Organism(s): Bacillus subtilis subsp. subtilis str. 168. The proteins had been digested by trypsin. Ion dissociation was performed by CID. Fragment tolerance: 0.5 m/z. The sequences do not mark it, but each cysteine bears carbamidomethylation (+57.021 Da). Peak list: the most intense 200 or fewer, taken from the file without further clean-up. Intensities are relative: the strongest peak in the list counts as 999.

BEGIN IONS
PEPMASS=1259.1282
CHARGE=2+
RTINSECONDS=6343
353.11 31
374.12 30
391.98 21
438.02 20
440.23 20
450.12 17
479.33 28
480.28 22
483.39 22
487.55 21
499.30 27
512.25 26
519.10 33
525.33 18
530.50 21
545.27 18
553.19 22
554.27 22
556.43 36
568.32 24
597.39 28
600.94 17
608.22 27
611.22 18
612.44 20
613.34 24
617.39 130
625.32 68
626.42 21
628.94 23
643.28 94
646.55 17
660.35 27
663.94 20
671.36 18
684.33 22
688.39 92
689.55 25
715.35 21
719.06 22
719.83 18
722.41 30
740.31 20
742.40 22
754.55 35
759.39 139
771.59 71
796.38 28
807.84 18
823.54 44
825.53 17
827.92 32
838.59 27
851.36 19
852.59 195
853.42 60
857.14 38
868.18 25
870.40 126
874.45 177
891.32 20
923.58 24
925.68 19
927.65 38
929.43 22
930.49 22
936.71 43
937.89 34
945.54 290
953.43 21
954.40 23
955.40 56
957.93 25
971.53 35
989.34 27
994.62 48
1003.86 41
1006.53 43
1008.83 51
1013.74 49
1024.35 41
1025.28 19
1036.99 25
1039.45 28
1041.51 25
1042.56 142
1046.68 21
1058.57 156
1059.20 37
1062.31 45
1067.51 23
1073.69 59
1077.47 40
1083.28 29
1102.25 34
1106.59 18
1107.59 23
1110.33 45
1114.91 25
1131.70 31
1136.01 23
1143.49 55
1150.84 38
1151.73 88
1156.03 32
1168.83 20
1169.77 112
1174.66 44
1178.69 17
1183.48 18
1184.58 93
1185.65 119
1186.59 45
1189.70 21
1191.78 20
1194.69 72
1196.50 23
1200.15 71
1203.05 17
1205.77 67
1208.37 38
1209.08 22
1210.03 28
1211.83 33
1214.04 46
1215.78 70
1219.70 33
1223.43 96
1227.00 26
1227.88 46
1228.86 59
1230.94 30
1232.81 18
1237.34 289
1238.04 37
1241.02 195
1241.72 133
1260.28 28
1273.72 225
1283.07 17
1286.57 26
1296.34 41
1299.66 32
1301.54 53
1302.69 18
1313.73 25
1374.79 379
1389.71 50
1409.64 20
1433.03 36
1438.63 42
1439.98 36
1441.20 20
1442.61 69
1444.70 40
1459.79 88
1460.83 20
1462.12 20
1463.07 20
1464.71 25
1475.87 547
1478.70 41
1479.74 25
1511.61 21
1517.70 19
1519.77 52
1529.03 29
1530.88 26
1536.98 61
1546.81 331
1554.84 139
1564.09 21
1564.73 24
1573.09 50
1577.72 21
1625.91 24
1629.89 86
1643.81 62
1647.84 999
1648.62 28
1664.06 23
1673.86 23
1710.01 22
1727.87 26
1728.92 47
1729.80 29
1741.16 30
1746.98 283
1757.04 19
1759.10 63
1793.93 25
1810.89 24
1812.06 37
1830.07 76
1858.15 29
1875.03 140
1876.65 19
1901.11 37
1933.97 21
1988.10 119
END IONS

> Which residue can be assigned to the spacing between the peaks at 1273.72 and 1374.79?
The match is threonine (T): gap 101.07, residue mass 101.05.

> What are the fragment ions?
y6 = 617.39, y7 +A = 688.39, y8 +A = 759.39, y9 +D = 874.45, y10 +A = 945.54, y11 +I = 1058.57, y13 +SQ = 1273.72, y14 +T = 1374.79, y15 +T = 1475.87, y16 +A = 1546.81, y17 +T = 1647.84, y18 +V = 1746.98, y19 +Q = 1875.03, y20 +L = 1988.10, b6 = 643.28, b8 +QV = 870.40, b9 +T = 971.53, b10 +A = 1042.56, b14 = 1459.79, b16 +IA = 1643.81, y8-NH3 = 742.40, y17-H2O = 1629.89, y18-H2O = 1728.92, b5-H2O = 512.25, b6-H2O = 625.32, b8-H2O = 852.59, b9-H2O = 953.43, b13-H2O = 1313.73, b15-H2O = 1554.84, b16-H2O = 1625.91, y7 iso1 = 689.55, b14 iso1 = 1460.83, y18-H2O iso1 = 1729.80

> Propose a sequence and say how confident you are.
SADQQLQVTATTSQIADAAENIGGK
How sure: secure, 99%
Close rivals: none